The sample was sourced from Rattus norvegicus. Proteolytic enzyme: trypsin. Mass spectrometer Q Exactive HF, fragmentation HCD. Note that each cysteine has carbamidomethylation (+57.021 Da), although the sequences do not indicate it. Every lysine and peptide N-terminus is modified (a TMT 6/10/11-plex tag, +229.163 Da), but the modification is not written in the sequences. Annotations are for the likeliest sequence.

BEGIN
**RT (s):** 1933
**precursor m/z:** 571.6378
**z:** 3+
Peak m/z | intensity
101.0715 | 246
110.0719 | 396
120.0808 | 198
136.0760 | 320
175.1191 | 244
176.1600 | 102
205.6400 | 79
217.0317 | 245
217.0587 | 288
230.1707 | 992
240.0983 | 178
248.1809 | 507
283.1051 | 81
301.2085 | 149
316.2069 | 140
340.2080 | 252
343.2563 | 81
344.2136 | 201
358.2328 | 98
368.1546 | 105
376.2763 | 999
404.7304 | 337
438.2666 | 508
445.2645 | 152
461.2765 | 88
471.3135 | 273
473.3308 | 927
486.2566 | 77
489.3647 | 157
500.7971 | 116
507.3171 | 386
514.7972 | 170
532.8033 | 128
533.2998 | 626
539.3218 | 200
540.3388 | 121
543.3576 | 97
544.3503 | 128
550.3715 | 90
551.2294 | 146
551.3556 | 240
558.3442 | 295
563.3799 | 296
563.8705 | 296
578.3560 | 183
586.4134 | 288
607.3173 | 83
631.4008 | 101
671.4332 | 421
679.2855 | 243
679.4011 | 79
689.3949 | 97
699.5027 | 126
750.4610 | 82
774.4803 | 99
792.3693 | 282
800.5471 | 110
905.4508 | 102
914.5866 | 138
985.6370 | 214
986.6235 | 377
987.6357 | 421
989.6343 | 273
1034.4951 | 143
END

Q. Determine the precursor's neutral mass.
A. It comes to 1711.892 Da, via (m/z − 1.00728) × 3.

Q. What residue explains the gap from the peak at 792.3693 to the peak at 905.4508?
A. The gap equals 113.0815 and corresponds to leucine or isoleucine (L/I), which has a residue mass of 113.0841.

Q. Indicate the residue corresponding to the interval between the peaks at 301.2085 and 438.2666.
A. For a gap of 137.0581, the match is histidine (H), with residue mass 137.0589.

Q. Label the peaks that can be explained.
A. cleaved tag (230.1707), b2 (438.2666), immonium H (110.0719), b5++ (404.7304), y6 (792.3693), b4++ (340.2080), immonium Q (101.0715), y1 (175.1191), y5 (679.2855), b3 (551.3556), b1 (301.2085), y4 (551.2294), y8 (1034.4951), y7 (905.4508), b6++ (461.2765)

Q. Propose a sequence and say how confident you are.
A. AHIQELLQCSER
Confidence: 0.99
Close rivals: n/a

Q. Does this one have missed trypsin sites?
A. Count: 0.

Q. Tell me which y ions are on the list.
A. y1, y4, y5, y6, y7 and y8.

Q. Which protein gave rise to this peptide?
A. FYVE and coiled-coil domain-containing protein 1 (Fyco1, D3Z9D2), residues 813 to 824.

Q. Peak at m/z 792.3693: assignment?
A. The peak at m/z 792.3693 is assigned to y6, which represents the last 6 residues (LQCSER), charge 1+.